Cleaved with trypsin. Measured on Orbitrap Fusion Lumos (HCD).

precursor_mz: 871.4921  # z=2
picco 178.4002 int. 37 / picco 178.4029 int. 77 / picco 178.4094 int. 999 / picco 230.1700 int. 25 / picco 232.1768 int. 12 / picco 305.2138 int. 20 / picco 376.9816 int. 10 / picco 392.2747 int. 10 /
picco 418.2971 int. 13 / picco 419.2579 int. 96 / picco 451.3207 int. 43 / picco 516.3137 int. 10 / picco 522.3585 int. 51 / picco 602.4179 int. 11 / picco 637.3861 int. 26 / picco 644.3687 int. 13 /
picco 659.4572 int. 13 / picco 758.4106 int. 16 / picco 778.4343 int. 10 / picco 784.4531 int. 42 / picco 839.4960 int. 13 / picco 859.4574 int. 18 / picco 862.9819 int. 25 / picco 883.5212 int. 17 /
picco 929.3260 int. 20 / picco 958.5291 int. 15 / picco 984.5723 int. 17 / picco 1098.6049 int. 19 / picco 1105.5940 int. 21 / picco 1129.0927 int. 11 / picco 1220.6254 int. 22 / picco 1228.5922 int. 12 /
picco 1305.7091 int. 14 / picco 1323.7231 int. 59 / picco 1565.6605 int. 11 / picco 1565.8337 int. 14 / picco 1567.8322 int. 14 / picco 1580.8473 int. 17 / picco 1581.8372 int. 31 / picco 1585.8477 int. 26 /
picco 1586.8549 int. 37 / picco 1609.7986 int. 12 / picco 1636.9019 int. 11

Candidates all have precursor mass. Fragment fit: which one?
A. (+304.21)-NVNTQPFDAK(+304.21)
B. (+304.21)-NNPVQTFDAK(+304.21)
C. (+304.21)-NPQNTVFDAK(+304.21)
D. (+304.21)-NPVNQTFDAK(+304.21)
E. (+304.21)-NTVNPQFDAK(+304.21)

C

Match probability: 0.99
Annotation:
y1: 451.32
y2: 522.36
y3: 637.39
y4: 784.45
y5: 883.52
y6: 984.57
y7: 1098.60
y9: 1323.72
b1: 419.26
b2: 516.31
b3: 644.37
b4: 758.41
b5: 859.46
b6: 958.53
b7: 1105.59
b8: 1220.63
y9-H2O: 1305.71
p-NH3 2+: 862.98
cleaved tag: 305.21